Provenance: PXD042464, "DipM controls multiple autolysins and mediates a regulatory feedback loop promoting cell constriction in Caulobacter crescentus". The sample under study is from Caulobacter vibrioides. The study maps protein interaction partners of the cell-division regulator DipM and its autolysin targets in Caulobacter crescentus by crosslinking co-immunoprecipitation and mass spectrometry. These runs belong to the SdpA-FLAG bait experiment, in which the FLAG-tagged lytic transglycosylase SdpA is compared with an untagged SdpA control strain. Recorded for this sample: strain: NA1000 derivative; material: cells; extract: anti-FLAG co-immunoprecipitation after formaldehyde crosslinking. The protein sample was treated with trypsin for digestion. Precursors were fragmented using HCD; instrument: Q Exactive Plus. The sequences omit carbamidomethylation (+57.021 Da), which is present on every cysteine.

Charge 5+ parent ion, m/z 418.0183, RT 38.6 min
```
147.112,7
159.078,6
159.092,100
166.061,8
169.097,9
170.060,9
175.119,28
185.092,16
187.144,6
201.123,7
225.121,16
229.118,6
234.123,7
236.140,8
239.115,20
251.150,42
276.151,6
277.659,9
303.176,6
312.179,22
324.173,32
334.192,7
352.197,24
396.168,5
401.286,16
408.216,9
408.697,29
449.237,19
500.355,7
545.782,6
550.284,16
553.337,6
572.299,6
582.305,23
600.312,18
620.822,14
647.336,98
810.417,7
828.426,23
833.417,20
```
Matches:
1. IHTFTIDPATGVWPTHHR | 0.99
Modifications: none
Chemical formula: C96H140N28O25
Source protein: Succinate--CoA ligase [ADP-forming] subunit beta (sucC, B8GYZ1)
Location: 154-171
Observed mass: 2085.055 Da
Stretches of unproven order: I1-H2, F4-T5, I6-D7, P8-A9, T10-V12
Ion assignments:
```
147.112,7 ?
159.078,6 int TG
159.092,100 immonium W
166.061,8 ?
169.097,9 int PA
170.060,9 ?
175.119,28 y1
185.092,16 ?
187.144,6 ?
201.123,7 int ID-CO
225.121,16 y3^2+
229.118,6 int ID
234.123,7 ?
236.140,8 ?
239.115,20 int HT
251.150,42 b2
276.151,6 ?
277.659,9 ?
303.176,6 ?
312.179,22 y2
324.173,32 y5^2+
334.192,7 ?
352.197,24 b3
396.168,5 ?
401.286,16 ?
408.216,9 ?
408.697,29 y6-NH3^2+
449.237,19 y3
500.355,7 ?
545.782,6 y9^2+
550.284,16 y4
553.337,6 ?
572.299,6 y10-H2O^2+
582.305,23 b5-H2O
600.312,18 b5
620.822,14 y11-H2O^2+
647.336,98 y5
810.417,7 b7-H2O
828.426,23 b7
833.417,20 y6
```